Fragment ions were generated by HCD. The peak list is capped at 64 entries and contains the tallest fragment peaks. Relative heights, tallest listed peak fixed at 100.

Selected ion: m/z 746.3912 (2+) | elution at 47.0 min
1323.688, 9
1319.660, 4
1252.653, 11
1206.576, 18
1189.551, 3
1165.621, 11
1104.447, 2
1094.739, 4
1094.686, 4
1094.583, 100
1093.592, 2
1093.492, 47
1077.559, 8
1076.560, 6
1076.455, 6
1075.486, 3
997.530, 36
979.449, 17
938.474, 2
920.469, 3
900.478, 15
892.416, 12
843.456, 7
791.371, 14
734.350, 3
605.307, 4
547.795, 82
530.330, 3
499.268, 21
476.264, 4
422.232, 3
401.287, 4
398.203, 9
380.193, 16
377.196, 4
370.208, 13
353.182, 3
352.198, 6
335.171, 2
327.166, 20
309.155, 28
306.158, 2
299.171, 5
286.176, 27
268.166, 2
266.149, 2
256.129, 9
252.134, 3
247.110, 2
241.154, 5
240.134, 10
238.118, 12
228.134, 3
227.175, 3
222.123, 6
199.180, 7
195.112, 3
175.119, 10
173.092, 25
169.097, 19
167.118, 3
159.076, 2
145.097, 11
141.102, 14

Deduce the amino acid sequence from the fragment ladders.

The precursor m/z of 746.3912 at charge 2+ translates to a neutral mass of 1490.768 Da.

y-ion series, C-terminus onward, starting at 19.018 (water plus a proton):
y1 175.119: +156.101 = R
y3 401.287: +226.168 = tentatively L/I + L/I
y4 530.330: +129.043 = E
y? 843.456: +313.126 = residues not identified by this step
y? 900.478: +57.022 = G
y? 997.530: +97.052 = P
y? 1094.583: +97.053 = P
y? 1165.621: +71.038 = A
y? 1252.653: +87.032 = S
y? 1323.688: +71.035 = A
Taking the last y ion from MH+ leaves 168.09 = tentatively A + P, order unknown

b series | from N-terminus | start H+ (1.007):
b2 169.097: +168.090 = tentatively A + P, order unknown
b3 240.134: +71.037 = A
b4 327.166: +87.032 = S
b5 398.203: +71.037 = A

Combined: (168.090 Da)ASAPPG(313.126 Da)E(226.168 Da)R. These steps give only the mass of each gap.

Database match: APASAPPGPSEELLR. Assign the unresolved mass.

AP accounts for the 168.090 gap (calc. 168.090).
PSE accounts for the 313.126 gap (calc. 313.127).
LL accounts for the 226.168 gap (calc. 226.168).
The whole peptide comes to 1490.773 Da, against 1490.768 measured.

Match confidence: 99%
Annotation: 175.12 is y1 +R | 401.29 is y3 +LL | 530.33 is y4 +E | 843.46 is y7 +PSE | 422.23 is y7²⁺ | 900.48 is y8 +G | 997.53 is y9 +P | 499.27 is y9²⁺ | 1094.58 is y10 +P | 547.80 is y10²⁺ | 1165.62 is y11 +A | 1252.65 is y12 +S | 1323.69 is y13 +A | 169.10 is b2 +AP | 240.13 is b3 +A | 327.17 is b4 +S | 398.20 is b5 +A | 1077.56 is y10-NH3 | 222.12 is b3-H2O | 309.16 is b4-H2O | 380.19 is b5-H2O | 141.10 is a2 | 299.17 is a4 | 370.21 is a5 | 159.08 is int AS | 167.12 is int PP-CO | 195.11 is int PP | 199.18 is int LL-CO | 227.18 is int LL | 238.12 is int PAS-H2O | 252.13 is int PPG | 256.13 is int PAS | 266.15 is int APP | 353.18 is int SAPP